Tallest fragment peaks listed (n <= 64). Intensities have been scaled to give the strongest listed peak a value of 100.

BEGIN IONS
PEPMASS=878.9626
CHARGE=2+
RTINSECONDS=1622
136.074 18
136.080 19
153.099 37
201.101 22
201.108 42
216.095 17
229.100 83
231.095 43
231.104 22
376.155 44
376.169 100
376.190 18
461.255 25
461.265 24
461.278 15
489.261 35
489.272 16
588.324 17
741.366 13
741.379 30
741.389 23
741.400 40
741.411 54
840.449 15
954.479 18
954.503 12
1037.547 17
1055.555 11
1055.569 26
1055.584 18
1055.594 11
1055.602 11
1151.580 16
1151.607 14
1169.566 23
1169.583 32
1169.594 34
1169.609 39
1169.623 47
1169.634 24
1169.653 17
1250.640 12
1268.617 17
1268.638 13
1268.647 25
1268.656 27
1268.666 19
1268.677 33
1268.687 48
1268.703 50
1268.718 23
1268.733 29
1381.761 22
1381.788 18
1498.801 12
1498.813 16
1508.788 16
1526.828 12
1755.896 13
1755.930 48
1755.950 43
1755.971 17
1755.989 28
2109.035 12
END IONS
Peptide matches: {"PMFIVNTNVPRASVPD": "confident, 99%"}
PTMs: none; Monoisotopic mass: 1755.8978 Da; Precursor error: +7.3 ppm; Cleavages seen: 9 of 15; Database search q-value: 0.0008; Protein match: Macrophage migration inhibitory factor (MIF, P14174); Order taken from the database: P1-M2, P10-V14, P15-D16
Interpreted peaks:
* 201.108 = a2
* 229.100 = b2
* 231.095 = y2
* 376.169 = b3
* 461.255 = a4
* 489.261 = b4
* 588.324 = b5
* 741.389 = y7
* 840.449 = y8
* 954.503 = y9
* 1037.547 = y10-H2O
* 1055.555 = y10
* 1151.580 = y11-H2O
* 1169.594 = y11
* 1250.640 = y12-H2O
* 1268.656 = y12
* 1381.761 = y13
* 1498.813 = a14
* 1508.788 = b14-H2O
* 1526.828 = b14

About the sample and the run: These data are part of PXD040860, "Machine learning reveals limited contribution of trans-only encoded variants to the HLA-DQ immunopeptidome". The sample comes from Homo sapiens. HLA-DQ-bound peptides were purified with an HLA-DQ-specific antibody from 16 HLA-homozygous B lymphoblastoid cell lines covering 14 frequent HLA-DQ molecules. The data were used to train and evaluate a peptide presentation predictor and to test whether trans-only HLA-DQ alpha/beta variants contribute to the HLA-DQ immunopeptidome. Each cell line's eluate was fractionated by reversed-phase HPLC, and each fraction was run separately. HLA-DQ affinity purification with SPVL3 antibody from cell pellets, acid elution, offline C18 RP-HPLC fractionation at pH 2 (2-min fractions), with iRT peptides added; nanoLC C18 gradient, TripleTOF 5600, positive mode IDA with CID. Sample details: run type: fraction series; strain: IHW09075; material: HLA-homozygous B lymphoblastoid cells; medium: RPMI with 15% fetal bovine serum and sodium pyruvate; extract: HLA-DQ-bound peptides (SPVL3 antibody affinity eluate); fraction: RP-HPLC fraction 22. Proteolytic digestion was not part of the sample preparation. Source instrument: TripleTOF 5600.